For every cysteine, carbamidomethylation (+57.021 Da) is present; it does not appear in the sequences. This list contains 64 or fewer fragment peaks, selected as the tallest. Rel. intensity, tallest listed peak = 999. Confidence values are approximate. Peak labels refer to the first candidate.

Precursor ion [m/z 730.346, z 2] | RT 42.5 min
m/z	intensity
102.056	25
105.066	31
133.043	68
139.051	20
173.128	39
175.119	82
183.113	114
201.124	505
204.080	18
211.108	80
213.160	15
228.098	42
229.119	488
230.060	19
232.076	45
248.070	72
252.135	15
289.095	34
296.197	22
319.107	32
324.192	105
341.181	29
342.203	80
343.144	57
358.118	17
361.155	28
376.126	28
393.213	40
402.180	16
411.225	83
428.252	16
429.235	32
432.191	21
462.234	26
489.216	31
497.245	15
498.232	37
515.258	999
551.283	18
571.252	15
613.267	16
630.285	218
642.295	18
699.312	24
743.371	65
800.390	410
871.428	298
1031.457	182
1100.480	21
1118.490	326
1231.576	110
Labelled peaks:
- y1 +R, 175.119
- y4 +PNE, 515.258
- y5 +D, 630.285
- y6 +I, 743.371
- y7 +G, 800.390
- y8 +A, 871.428
- y9 +C, 1031.457
- y10 +S, 1118.490
- y11 +L, 1231.576
- b2 +EV, 229.119
- b3 +L, 342.203
- b4 +S, 429.235
- y4-H2O, 497.245
- y4-NH3, 498.232
- y10-H2O, 1100.480
- b2-H2O, 211.108
- b3-H2O, 324.192
- b4-H2O, 411.225
- b5-H2O, 571.252
- b6-H2O, 642.295
- b7-H2O, 699.312
- a1, 102.056
- a2, 201.124
- CA-CO internal, 204.080
- VL internal, 213.160
- SC-H2O internal, 230.060
- CA internal, 232.076
- SC internal, 248.070
- CAG internal, 289.095
- SCA internal, 319.107
- LSC-H2O internal, 343.144
- LSC internal, 361.155
- SCAG internal, 376.126
- CAGI internal, 402.180
- LSCA internal, 432.191
- immonium C(cam), 133.043
Candidate: EVLSCAGIDPNER [99%]
Formula: C59H98N18O23S
Share of listed intensity explained: 91%
Backbone bonds with an ion: 9 of 12
Stretches of unproven order: E1-V2, P10-E12

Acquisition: The biological source of the sample is Paracoccus denitrificans PD1222. The sample: strain: PD1222; material: cells; time: mid-exponential phase; extract: SDS lysate, tryptic peptides (SP3). Cleavage enzyme: trypsin. Which instrument? Q Exactive.